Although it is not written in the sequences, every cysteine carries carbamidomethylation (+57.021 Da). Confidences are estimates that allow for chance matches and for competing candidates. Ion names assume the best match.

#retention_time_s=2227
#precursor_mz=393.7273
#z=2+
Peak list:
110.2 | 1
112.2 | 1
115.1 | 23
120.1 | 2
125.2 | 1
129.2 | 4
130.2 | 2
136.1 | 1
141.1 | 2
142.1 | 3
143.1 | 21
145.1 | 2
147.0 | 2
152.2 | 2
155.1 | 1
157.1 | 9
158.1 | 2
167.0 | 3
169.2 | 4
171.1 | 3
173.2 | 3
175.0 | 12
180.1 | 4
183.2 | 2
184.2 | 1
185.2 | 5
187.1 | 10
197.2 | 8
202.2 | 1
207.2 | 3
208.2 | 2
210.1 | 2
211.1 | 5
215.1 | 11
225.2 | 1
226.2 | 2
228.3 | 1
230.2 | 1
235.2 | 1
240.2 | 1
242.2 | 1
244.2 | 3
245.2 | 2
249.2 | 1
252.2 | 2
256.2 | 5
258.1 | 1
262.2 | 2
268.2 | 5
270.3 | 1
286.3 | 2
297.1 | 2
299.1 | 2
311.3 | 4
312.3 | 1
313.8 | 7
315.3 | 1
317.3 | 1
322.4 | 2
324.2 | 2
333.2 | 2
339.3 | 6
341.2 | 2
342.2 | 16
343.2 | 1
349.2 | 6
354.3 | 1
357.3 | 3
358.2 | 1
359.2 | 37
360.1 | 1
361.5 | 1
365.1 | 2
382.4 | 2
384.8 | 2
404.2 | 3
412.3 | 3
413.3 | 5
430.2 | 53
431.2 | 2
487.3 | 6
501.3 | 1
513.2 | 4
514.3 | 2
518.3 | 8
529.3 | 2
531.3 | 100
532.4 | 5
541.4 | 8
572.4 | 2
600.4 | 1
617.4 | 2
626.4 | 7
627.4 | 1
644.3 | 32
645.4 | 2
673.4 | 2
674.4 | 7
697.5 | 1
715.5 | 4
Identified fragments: y1 = 175.0, y2 = 262.2, y3 = 359.2, y4 = 430.2, y5 = 531.3, y6 = 644.3, y7 = 715.5, b2 = 143.1, b3 = 256.2, b4 = 357.3, y1-H2O = 157.1, y2-H2O = 244.2, y3-NH3 = 342.2, y4-H2O = 412.3, y5-H2O = 513.2, y6-H2O = 626.4, b4-H2O = 339.3, a2 = 115.1, y3 13C = 360.1, y4 13C = 431.2, y5 13C = 532.4, y6-H2O 13C = 627.4, y6 13C = 645.4
Possible sequences:
* AALTAPSR - confident
Mods: none | Calculated monoisotopic mass: 785.4396 Da | Precursor error: +0.6 ppm | Intensity explained: 63% | Bonds covered: 7 of 7 | Observed mass: 785.440 Da

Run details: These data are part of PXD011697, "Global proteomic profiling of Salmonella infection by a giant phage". The specimen is from Salmonella phage SPN3US. Recorded for this sample: material: cells; medium: M9CA medium with glucose. Digest: trypsin. The instrument in this experiment was Orbitrap Fusion Lumos. Fragments were measured at unit resolution, so match them within 0.5 m/z.